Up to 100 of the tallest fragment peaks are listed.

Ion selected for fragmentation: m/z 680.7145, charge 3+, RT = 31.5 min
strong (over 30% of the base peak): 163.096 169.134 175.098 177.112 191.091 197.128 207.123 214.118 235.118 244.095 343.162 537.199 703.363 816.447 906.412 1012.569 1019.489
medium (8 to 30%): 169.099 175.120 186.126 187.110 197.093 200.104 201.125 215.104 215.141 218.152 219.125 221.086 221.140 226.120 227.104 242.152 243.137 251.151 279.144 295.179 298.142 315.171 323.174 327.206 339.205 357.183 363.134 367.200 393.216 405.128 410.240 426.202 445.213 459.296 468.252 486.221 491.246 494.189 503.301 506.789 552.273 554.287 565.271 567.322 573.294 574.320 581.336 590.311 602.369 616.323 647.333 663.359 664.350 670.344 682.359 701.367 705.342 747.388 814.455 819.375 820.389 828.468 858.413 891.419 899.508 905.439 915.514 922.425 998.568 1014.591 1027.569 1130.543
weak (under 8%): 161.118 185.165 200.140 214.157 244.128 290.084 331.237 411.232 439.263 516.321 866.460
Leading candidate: VNLKFPEAQPVLEDQLAK selected as M+1, 99%
PTMs: none
Formula: C93H151N23O28
Theoretical neutral mass: 2038.1099 Da
Cleavages seen: 13 of 17
Observed mass: 2039.122 Da (M+1 peak)
Matched peaks: a2 at 186.13; b2-NH3 at 197.09; y2-H2O at 200.14; y2-NH3 at 201.13; b2 at 214.12; y2 at 218.15; int. PEA at 298.14; b3 at 327.21; y3 at 331.24; int. PEAQ at 426.20; int. FPEA at 445.21; y4 at 459.30; int. LEDQ at 486.22; int. NLKF at 503.30; y9^2+ at 506.79; b10-NH3^2+ at 554.29; y5 at 574.32; b5 at 602.37; y6 at 703.36; y7 at 816.45; b7 at 828.47; b8 at 899.51; y8 at 915.51; y9 at 1012.57; b9 at 1027.57

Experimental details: Peptides were generated by digestion with trypsin. Measured on Orbitrap Exploris 240 (HCD).